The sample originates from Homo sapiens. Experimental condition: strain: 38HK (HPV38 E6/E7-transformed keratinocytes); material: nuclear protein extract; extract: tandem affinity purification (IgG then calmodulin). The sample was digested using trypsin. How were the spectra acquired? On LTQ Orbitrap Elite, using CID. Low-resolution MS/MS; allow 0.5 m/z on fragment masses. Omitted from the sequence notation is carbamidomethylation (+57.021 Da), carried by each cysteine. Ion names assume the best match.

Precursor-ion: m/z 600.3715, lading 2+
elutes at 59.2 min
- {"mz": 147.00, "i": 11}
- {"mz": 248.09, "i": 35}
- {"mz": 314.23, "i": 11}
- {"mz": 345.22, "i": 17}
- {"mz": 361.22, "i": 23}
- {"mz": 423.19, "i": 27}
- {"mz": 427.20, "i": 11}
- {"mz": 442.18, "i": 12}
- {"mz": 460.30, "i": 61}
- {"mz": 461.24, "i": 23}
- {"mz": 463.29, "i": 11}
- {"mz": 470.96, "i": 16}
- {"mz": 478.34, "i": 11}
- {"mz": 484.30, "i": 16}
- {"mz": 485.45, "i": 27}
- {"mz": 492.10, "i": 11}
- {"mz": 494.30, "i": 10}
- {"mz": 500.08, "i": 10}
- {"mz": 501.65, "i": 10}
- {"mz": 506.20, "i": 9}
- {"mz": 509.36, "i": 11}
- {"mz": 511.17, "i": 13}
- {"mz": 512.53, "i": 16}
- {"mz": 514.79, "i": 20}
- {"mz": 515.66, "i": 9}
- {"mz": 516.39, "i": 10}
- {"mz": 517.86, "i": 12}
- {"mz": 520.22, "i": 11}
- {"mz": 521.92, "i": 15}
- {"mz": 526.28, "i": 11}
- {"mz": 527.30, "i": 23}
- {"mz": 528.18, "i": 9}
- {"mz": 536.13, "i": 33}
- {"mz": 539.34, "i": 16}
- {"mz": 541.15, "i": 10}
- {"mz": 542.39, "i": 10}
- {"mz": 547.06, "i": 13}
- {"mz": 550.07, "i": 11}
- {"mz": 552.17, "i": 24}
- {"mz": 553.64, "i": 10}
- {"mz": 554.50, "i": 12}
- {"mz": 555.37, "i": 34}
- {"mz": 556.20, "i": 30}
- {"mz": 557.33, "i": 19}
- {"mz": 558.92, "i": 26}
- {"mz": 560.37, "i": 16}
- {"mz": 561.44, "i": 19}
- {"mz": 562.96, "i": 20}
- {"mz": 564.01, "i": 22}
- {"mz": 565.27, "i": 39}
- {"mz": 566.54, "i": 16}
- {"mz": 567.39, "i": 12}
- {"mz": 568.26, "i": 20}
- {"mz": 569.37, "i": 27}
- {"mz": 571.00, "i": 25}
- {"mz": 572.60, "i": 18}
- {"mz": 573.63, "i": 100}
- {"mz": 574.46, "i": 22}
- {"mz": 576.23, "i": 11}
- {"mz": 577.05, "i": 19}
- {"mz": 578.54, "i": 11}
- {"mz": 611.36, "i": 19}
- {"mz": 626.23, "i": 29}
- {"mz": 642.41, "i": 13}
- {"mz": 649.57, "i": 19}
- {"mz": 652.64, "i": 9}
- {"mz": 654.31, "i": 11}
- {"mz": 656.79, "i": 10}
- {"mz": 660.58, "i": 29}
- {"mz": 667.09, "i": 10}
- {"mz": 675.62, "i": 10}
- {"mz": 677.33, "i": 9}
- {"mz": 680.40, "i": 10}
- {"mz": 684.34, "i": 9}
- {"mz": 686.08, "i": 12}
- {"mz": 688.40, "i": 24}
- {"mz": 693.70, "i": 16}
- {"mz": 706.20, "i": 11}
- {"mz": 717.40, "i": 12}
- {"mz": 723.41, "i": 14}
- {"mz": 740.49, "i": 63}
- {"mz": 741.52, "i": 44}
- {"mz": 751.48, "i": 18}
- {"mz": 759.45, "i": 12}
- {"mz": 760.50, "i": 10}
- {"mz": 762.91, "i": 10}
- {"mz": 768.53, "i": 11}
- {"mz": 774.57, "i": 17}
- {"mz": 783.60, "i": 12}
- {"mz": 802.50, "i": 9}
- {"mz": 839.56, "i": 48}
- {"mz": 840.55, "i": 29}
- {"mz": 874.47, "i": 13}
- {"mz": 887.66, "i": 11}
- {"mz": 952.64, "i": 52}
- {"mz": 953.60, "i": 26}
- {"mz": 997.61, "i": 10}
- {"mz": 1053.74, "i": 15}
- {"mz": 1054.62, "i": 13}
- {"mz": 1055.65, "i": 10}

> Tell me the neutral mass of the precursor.
The calculation (m/z − 1.00728) × 2 returns 1198.728 Da.

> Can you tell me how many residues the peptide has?
Peptide length = 10 residues.

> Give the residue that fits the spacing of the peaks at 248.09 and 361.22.
Spacing 113.13 -> leucine or isoleucine (L/I), residue mass 113.08.

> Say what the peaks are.
y1 +K: 147.00
y2 +T: 248.09
y3 +L: 361.22
y4 +V: 460.30
y6 +VE: 688.40
b5: 611.36
b6 +E: 740.49
b7 +V: 839.56
b8 +L: 952.64
b9 +T: 1053.74
b4-H2O: 494.30
b6-NH3: 723.41
a4: 484.30
y4 iso1: 461.24
b7 iso1: 840.55
b8 iso1: 953.60

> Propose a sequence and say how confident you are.
1. REILVEVLTK, probability 99%

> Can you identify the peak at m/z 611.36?
You are looking at b5 at m/z 611.36, which corresponds to the first 5 residues (REILV), charge 1+.

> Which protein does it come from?
Unconventional myosin-IXb (MYO9B, Q13459), residues 446 to 455.

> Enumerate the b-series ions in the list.
b5, b6, b7, b8 and b9.